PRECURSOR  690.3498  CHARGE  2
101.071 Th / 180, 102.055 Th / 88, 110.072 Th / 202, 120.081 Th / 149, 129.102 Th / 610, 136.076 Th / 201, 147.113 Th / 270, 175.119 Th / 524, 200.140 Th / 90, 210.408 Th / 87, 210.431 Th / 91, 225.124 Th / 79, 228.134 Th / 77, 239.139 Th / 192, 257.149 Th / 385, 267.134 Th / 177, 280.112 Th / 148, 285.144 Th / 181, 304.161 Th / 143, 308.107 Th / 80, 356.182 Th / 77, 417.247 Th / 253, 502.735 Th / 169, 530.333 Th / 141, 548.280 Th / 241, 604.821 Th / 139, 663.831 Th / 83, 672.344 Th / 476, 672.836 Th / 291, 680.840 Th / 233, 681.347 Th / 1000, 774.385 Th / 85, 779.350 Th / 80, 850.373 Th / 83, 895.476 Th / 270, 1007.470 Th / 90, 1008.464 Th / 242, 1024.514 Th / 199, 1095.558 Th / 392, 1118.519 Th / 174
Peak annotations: 175.119 y1, 304.161 y2, 417.247 y3, 530.333 y4, 895.476 y7, 1024.514 y8, 1095.558 y9, 548.280 y9++, 604.821 y10++, 285.144 b2, 356.182 b3, 850.373 b7, 267.134 b2-H2O, 257.149 a2, 681.347 precursor-H2O++, 102.055 imm(E), 110.072 imm(H)
Matches:
#1 [Acetyl]-ELAENNHILER [0.99]
Monoisotopic mass: 1378.6841 Da; Precursor mass error: +0.7 ppm; Cleavages seen: 8 of 10; Protein: Serine/threonine-protein kinase TBK1 (TBK1, Q9UHD2); Residues: 703-713; Observed mass: 1378.685 Da; Stretches of unproven order: N5-H7

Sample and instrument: The specimen is from Homo sapiens. Conditions of this sample: material: cultured breast cancer cells. Peptides were produced with trypsin as the protease. Fragment ions were generated by HCD.